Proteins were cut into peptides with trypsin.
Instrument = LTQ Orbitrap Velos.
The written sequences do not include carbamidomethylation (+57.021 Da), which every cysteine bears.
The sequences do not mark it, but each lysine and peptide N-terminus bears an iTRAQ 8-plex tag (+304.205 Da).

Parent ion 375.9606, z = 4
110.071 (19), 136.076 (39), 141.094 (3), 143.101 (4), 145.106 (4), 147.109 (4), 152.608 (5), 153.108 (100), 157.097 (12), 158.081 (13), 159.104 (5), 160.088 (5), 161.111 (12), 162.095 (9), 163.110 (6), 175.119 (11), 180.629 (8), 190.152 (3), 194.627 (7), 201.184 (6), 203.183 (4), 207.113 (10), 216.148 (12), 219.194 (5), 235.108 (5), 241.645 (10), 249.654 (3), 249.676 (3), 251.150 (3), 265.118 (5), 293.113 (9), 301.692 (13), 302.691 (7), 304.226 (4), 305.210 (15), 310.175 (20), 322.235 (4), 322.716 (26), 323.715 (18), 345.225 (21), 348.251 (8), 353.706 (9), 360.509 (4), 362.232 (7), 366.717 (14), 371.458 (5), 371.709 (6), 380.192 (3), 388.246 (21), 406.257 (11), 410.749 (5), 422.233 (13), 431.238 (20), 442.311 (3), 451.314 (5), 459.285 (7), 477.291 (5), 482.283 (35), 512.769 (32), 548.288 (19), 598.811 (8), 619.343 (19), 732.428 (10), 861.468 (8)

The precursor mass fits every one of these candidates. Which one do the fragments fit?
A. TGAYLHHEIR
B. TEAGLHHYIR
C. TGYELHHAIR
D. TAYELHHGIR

D
b and y ions matched to peaks: 3 for A, 3 for B, 3 for C and 13 for D.

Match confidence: 99%
Explained peaks: 136.076 (imm Y), 482.283 (y4+), 512.769 (y8++), 345.225 (y3+), 310.175 (y5++), 431.238 (y7++), 619.343 (y5+), 110.071 (imm H), 548.288 (y9++), 305.210 (tag ion), 366.717 (y6++), 422.233 (y7-H2O++), 406.257 (b1+), 175.119 (y1+), 732.428 (y6+), 241.645 (y4++), 207.113 (int(AY-CO)), 293.113 (int(YE)), 861.468 (y7+), 459.285 (b2-H2O+), 371.709 (parent-H2O++++ 13C), 235.108 (int(AY)), 371.458 (parent-H2O++++), 265.118 (int(YE-CO)), 380.192 (int(ELH)), 251.150 (int(LH))